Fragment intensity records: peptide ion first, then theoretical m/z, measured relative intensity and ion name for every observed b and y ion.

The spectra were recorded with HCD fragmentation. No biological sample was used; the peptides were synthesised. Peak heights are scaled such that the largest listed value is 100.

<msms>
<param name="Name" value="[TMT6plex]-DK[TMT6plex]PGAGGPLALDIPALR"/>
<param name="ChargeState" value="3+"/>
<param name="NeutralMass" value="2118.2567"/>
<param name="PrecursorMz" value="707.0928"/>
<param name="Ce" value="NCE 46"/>
<mz>175.119 288.203 345.197 351.731 359.240 400.258 428.768 456.293 464.287 492.798 521.308 569.377 569.835 626.377 661.895 684.404 702.455 718.437 775.951 797.488 799.508 856.529 868.525 927.566 981.609 984.588 1041.609 1078.662 1135.683 1192.705 1263.742 1320.763 1417.816</mz>
<intensity>59 6 44 15 3 3 12 37 14 26 79 100 21 28 13 9 9 1 9 5 1 3 8 2 4 3 6 3 2 3 1 2 4</intensity>
<label>"y(1)" "y(2)" "b(1)" "b(2)^2" "y(3)" "b(3)^2" "b(4)^2" "y(4)" "b(5)^2" "b(6)^2" "b(7)^2" "y(5)" "b(8)^2" "b(9)^2" "b(10)^2" "y(6)" "b(2)" "b(11)^2" "b(12)^2" "y(7)" "b(3)" "b(4)" "y(8)" "b(5)" "y(9)" "b(6)" "b(7)" "y(10)" "y(11)" "y(12)" "y(13)" "y(14)" "y(15)"</label>
</msms>

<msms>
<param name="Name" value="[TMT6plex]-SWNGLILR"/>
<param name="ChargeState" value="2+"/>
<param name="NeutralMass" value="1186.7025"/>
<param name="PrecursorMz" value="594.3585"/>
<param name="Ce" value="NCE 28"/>
<mz>175.119 288.203 317.202 503.282 571.393 617.324 674.346 685.436 787.430 871.515 900.514 1013.598</mz>
<intensity>100 7 24 7 14 9 21 7 46 14 50 28</intensity>
<label>"y(1)" "y(2)" "b(1)" "b(2)" "y(5)" "b(3)" "b(4)" "y(6)" "b(5)" "y(7)" "b(6)" "b(7)"</label>
</msms>

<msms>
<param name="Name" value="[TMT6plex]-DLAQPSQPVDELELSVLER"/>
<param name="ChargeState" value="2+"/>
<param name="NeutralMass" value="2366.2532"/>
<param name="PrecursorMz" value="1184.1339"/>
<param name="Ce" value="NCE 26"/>
<mz>175.119 345.197 458.281 529.318 657.377 716.430 969.520 1087.599 1280.668 1398.747 1710.891</mz>
<intensity>9 9 9 18 100 9 36 36 27 36 73</intensity>
<label>"y(1)" "b(1)" "b(2)" "b(3)" "b(4)" "y(6)" "b(7)" "y(9)" "b(10)" "y(12)" "y(15)"</label>
</msms>

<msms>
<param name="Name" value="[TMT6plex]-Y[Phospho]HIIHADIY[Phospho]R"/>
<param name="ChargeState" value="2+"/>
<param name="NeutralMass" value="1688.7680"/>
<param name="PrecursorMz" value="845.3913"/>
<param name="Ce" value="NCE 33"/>
<mz>175.119 418.149 473.200 487.247 531.233 580.279 609.295 610.259 636.821 646.260 717.297 723.343 758.335 836.427 854.356 967.440 973.486 1044.523 1080.524 1159.550 1217.583 1515.664</mz>
<intensity>33 11 28 7 53 21 5 32 6 13 22 39 9 100 39 25 15 8 12 23 11 5</intensity>
<label>"y(1)" "y(2)" "b(1)" "b(5)^2" "y(3)" "b(7)^2" "y(9)^2" "b(2)" "b(8)^2" "y(4)" "y(5)" "b(3)" "b(9)^2" "b(4)" "y(6)" "y(7)" "b(5)" "b(6)" "y(8)" "b(7)" "y(9)" "b(9)"</label>
</msms>

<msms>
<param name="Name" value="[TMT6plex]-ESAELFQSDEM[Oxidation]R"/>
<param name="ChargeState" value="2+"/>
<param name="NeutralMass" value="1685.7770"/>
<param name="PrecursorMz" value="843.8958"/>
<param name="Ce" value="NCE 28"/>
<mz>175.119 322.154 359.213 446.245 451.197 517.282 566.224 646.325 653.256 759.409 781.315 906.477 928.383 1034.536 1041.467 1121.568 1170.510 1236.595 1241.547 1328.579 1365.637 1512.673</mz>
<intensity>41 60 79 32 100 29 5 68 9 71 12 47 16 28 16 9 6 65 6 12 33 4</intensity>
<label>"y(1)" "y(2)" "b(1)" "b(2)" "y(3)" "b(3)" "y(4)" "b(4)" "y(5)" "b(5)" "y(6)" "b(6)" "y(7)" "b(7)" "y(8)" "b(8)" "y(9)" "b(9)" "y(10)" "y(11)" "b(10)" "b(11)"</label>
</msms>

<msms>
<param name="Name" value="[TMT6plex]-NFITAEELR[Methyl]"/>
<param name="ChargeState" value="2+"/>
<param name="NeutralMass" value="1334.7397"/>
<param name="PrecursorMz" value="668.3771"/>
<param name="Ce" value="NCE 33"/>
<mz>189.135 302.219 344.213 431.261 491.282 560.304 604.366 631.341 705.413 732.389 776.450 845.473 905.493 992.541 1034.536 1147.620</mz>
<intensity>100 61 64 27 45 5 40 18 26 31 19 23 29 19 52 18</intensity>
<label>"y(1)" "y(2)" "b(1)" "y(3)" "b(2)" "y(4)" "b(3)" "y(5)" "b(4)" "y(6)" "b(5)" "y(7)" "b(6)" "y(8)" "b(7)" "b(8)"</label>
</msms>